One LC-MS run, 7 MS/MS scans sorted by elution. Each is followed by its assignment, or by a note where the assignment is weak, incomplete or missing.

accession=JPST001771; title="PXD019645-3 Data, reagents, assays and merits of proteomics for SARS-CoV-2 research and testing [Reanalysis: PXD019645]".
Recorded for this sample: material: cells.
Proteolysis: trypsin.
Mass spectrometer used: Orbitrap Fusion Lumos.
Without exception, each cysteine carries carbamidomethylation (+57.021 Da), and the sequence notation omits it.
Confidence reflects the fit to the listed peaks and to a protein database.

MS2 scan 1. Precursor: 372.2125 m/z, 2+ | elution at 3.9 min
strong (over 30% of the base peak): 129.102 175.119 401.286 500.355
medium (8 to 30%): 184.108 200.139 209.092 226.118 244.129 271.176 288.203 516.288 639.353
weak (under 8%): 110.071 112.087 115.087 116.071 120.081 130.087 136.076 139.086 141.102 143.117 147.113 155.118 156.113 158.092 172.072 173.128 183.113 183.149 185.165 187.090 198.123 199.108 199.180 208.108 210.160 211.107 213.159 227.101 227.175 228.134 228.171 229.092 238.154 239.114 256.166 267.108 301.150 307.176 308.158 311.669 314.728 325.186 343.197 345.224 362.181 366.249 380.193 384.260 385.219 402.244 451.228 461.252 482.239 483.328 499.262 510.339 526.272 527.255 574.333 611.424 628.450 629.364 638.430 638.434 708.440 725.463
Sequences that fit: {"NLNGGLR": 0.99}
Elemental formula: C30H54N12O10
Matched intensity: 22%
Assignments:
112.087 R-NH3 immonium
158.092 y1-NH3
175.119 y1
200.139 a2
211.107 b2-NH3
228.134 b2
229.092 NGG internal
271.176 y2-NH3
288.203 y2
345.224 y3
385.219 y4-NH3
402.244 y4
499.262 y5-NH3
516.288 y5

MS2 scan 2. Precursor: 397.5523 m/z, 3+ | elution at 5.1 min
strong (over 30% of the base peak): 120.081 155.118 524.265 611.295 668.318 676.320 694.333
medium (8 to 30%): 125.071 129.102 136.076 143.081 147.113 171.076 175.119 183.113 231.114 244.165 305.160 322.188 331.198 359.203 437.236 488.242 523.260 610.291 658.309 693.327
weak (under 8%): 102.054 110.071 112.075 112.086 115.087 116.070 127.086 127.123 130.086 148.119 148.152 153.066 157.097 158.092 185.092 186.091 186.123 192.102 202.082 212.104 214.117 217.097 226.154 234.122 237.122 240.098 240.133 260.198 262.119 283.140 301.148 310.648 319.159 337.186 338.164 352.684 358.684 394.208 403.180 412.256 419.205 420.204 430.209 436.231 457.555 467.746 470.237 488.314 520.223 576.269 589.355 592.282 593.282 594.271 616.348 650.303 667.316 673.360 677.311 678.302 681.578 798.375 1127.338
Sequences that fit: no peptide assigned

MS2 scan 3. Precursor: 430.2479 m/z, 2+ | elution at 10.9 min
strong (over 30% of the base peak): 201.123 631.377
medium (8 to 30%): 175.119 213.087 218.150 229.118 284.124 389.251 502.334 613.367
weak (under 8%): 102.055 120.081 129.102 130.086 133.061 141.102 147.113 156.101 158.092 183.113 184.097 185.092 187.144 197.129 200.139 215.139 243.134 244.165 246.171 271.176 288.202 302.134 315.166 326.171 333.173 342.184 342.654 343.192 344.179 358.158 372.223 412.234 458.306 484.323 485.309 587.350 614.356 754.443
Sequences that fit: {"DIELTLR": 0.80, "something unlisted": 0.20}
Assignments:
102.055 E immonium
158.092 y1-NH3
175.119 y1
187.144 LT-CO internal
197.129 LT-H2O internal
201.123 a2
215.139 LT internal
229.118 b2
243.134 IE internal
271.176 y2-NH3
288.202 y2
326.171 ELT-H2O internal
344.179 ELT internal
358.158 b3
372.223 y3-NH3
389.251 y3
484.323 y4-H2O
485.309 y4-NH3
502.334 y4
613.367 y5-H2O
614.356 y5-NH3
631.377 y5

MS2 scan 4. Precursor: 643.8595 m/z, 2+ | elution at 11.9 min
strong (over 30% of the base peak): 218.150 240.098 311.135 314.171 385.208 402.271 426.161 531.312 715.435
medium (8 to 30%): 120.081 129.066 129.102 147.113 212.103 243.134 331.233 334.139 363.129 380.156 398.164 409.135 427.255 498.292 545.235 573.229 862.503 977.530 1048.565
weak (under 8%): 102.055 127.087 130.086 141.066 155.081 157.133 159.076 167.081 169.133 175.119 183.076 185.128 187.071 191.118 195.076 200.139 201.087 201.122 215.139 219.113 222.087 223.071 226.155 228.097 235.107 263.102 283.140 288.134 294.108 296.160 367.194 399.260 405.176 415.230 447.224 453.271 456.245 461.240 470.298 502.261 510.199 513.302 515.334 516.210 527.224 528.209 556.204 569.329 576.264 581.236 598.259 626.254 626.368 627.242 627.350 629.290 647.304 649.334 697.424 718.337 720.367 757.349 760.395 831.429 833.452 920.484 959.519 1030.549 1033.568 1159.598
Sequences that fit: {"GPVLSLAFSPNGK": 0.90}
Elemental formula: C59H95N15O17
Matched intensity: 7%
Assignments:
120.081 F immonium
127.087 a2
129.102 y1-H2O
130.086 y1-NH3
147.113 y1
155.081 b2
226.155 a3
415.230 y4
502.261 y5
649.334 y6
720.367 y7
833.452 y8
920.484 y9
1033.568 y10

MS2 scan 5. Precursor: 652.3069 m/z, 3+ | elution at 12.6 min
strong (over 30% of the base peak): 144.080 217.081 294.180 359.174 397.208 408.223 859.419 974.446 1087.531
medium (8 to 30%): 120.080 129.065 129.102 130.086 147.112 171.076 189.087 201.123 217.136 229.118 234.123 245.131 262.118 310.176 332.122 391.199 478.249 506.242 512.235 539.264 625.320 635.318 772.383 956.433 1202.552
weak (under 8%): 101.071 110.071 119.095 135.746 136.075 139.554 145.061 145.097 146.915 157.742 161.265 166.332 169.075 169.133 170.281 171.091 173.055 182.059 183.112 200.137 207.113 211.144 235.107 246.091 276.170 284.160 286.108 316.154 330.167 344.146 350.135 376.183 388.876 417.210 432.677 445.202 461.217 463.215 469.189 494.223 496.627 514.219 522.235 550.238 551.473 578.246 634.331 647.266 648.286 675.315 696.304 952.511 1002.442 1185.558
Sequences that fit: no confident match

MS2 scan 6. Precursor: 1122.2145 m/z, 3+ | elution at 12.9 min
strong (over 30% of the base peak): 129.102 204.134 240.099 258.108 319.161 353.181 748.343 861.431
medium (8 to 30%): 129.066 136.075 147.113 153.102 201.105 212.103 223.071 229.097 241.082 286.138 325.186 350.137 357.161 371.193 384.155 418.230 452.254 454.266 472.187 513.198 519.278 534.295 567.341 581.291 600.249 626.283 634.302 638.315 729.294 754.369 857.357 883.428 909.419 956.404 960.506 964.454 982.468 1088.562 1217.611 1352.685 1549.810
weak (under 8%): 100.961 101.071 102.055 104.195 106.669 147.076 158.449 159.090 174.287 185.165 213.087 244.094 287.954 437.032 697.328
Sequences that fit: {"EQIVEGYYLKEPVPMQDQEQVLNDTVDGK": 0.99}
Elemental formula: C147H230N36O52S
Matched intensity: 73%
Assignments:
101.071 Q immonium
102.055 a1
129.102 y1-H2O
136.075 Y immonium
147.113 y1
201.105 y4-NH3++
204.134 y2
240.099 b2-H2O
241.082 b2-NH3
244.094 QD internal
258.108 b2
286.138 VEG internal
319.161 y3
350.137 EGY internal
353.181 b3-H2O
357.161 PMQ internal
371.193 b3
384.155 GYY internal
418.230 y4
452.254 b4-H2O
454.266 KEPV internal
472.187 PMQD internal
513.198 EGYY internal
519.278 y5
534.295 YLKE internal
581.291 b5-H2O
600.249 PMQDQ internal
634.302 y6
638.315 b6-H2O
748.343 y7
861.431 y8
960.506 y9
964.454 b8-H2O
1088.562 y10
1217.611 y11
1352.685 b11

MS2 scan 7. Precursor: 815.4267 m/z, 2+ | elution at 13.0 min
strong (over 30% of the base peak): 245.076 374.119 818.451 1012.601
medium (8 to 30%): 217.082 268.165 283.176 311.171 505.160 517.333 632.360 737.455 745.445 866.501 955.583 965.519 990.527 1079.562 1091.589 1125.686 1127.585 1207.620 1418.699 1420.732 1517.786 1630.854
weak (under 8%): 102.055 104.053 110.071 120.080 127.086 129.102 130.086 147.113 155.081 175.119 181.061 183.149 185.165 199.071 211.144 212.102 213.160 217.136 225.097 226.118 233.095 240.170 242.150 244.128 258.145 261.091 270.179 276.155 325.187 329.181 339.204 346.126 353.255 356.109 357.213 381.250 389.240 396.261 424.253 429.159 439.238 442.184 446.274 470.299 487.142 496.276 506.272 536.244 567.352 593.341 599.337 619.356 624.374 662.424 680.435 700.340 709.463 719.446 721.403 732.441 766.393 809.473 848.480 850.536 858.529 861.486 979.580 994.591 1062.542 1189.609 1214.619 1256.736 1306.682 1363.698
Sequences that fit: {"DEEMIGPIIDKLEK": 0.99}
Elemental formula: C71H120N16O25S
Matched intensity: 55%
Assignments:
102.055 E immonium
104.053 M immonium
127.086 GP-CO internal
129.102 y1-H2O
130.086 y1-NH3
147.113 y1
155.081 GP internal
183.149 PI-CO internal
211.144 PI internal
217.082 a2
233.095 EM-CO internal
244.128 DK internal
245.076 b2
258.145 y2-H2O
261.091 EM internal
268.165 IGP internal
276.155 y2
346.126 a3
356.109 b3-H2O
357.213 IDK internal
374.119 b3
381.250 IGPI internal
389.240 y3
470.299 IIDK internal
505.160 b4
517.333 y4
567.352 PIIDK internal
632.360 y5
680.435 PIIDKL internal
745.445 y6
858.529 y7
955.583 y8
994.591 y9-H2O
1012.601 y9
1125.686 y10
1256.736 y11